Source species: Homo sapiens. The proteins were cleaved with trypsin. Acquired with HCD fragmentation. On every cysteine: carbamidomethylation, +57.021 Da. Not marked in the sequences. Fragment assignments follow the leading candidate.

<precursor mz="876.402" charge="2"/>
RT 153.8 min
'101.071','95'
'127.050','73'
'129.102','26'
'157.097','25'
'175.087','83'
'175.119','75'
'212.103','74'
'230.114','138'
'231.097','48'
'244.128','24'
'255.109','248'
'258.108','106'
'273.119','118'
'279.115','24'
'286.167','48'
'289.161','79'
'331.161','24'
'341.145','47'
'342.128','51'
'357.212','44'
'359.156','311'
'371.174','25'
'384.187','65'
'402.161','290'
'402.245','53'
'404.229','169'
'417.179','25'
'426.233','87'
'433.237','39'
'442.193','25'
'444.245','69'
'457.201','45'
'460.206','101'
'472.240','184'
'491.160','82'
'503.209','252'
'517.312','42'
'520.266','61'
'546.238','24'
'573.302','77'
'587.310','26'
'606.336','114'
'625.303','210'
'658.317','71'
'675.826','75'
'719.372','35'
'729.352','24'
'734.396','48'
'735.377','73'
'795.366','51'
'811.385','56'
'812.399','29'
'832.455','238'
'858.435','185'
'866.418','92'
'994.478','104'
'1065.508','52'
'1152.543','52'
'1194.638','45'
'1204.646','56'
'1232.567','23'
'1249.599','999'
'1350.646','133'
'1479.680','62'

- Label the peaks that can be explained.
  175.119 is y1 +R, 289.161 is y2 +N, 402.245 is y3 +L, 606.336 is y5 +GF, 735.377 is y6 +E, 866.418 is y7 +M, 994.478 is y8 +Q, 1065.508 is y9 +A, 1152.543 is y10 +S, 1249.599 is y11 +P, 625.303 is y11++, 1350.646 is y12 +T, 675.826 is y12++, 1479.680 is y13 +E, 273.119 is b2 +(+43.01)-TQ, 402.161 is b3 +E, 503.209 is b4 +T, 1232.567 is y11-NH3, 795.366 is y14-H2O++, 255.109 is b2-H2O, 230.114 is internal-QE-CO, 231.097 is internal-ET, 258.108 is internal-QE, 341.145 is internal-QET-H2O, 359.156 is internal-QET, 384.187 is internal-PSAQ, 101.071 is imm(Q)

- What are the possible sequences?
  1) (+43.01)-TQETPSAQMEGFLNR [secure, 99%]

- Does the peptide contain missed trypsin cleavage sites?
  None present.

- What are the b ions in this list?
  b2, b3 and b4.

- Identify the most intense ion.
  m/z 1249.599 corresponds to y11, i.e. the last 11 residues (PSAQMEGFLNR), charge 1+.

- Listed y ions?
  y1, y2, y3, y5, y6, y7, y8, y9, y10, y11, y12 and y13.